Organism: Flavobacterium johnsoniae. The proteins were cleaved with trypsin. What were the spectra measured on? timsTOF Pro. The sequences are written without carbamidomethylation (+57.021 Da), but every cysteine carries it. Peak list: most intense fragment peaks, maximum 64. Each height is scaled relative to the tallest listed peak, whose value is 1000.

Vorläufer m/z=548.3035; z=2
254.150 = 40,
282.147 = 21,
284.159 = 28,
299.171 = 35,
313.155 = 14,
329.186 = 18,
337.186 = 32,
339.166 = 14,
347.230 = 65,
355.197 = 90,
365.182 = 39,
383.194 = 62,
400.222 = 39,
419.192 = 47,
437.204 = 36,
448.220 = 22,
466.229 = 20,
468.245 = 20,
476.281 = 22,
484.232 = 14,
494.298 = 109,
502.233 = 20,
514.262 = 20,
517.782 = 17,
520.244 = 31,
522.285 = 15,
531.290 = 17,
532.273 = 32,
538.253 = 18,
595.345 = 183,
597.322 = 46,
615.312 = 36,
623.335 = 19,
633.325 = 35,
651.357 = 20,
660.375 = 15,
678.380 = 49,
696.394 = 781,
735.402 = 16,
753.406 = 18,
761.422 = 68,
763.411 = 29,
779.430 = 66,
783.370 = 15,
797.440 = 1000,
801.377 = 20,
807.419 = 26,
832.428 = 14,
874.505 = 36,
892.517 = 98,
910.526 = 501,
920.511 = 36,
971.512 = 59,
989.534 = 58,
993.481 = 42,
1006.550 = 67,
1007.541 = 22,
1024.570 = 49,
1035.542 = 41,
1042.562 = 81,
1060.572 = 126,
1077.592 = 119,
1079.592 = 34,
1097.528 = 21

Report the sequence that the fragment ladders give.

The precursor's neutral mass is 1094.592 Da, given m/z 548.3035 and charge 2+.

Reading the y ions from the C-terminus, with water plus a proton (19.018) as the start:
y ion 347.230: +328.212 = an unresolved gap
y ion 494.298: +147.068 = F
y ion 595.345: +101.047 = T
y ion 696.394: +101.049 = T
y ion 797.440: +101.046 = T
y ion 910.526: +113.086 = L/I
y ion 1024.570: +114.044 = N
Difference between MH+ and the last y ion: 71.03 = A

b ladder, read from the N-terminal end, beginning with a proton (1.007):
b ion 299.171: +298.164 = an unresolved gap
b ion 400.222: +101.051 = T

These singly charged ions give only part of the sequence: ANLTTTF[328.212]. L = Leu or Ile.

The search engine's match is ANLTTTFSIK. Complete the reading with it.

- SIK: calculated 328.211, observed 328.212
The whole peptide comes to 1094.597 Da, against 1094.592 measured.

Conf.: firm, 99%
Fragment assignments:
ion	m/z
y7	797.440
y6	696.394
y8	910.526
y5	595.345
y4	494.298
y8-H2O	892.517
y9-H2O	1006.550
y7-H2O	779.430
y3	347.230
b4-NH3	383.194
y9	1024.570
y6-H2O	678.380
b4	400.222
internal TTFS	437.204
b3	299.171
y9-NH3	1007.541
b3-NH3	282.147